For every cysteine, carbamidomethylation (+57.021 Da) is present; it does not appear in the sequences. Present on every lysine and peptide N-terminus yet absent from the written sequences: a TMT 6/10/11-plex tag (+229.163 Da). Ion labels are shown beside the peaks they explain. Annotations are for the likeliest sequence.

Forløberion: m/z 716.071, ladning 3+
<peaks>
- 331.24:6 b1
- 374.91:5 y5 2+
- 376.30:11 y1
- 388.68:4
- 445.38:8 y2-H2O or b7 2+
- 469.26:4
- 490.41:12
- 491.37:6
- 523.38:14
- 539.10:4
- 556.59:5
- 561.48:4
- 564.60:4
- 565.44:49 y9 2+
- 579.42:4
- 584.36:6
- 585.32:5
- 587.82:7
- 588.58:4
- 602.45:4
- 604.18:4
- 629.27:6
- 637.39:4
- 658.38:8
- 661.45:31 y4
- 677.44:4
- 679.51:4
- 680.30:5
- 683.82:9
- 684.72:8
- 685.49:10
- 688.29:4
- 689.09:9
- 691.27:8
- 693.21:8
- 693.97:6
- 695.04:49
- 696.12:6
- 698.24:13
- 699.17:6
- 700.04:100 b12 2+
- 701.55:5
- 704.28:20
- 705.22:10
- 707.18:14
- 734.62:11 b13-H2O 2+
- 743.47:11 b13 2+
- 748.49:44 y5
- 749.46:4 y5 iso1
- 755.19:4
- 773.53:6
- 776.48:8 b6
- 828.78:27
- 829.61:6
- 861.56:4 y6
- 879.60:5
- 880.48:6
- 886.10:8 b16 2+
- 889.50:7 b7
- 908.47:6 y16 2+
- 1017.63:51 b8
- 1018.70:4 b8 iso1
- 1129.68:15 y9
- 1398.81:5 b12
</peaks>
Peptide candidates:
1. TLAGM[Oxidation]GLQPGNISPTSK	very strong, 99%
Monoisotopic mass: 2145.1869 Da
Bond coverage: 8 of 16
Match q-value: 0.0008
Taxon: Homo sapiens
Measured neutral mass: 2145.191 Da
Residues whose order the peaks leave open: L2-G6, P9-N11, P14-S16

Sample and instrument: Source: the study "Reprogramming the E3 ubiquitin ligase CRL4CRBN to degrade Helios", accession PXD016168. Sample origin: Homo sapiens. enzyme=trypsin. The instrument in this experiment was Orbitrap Fusion Lumos; ions were fragmented by CID. Fragment tolerance: 0.5 m/z.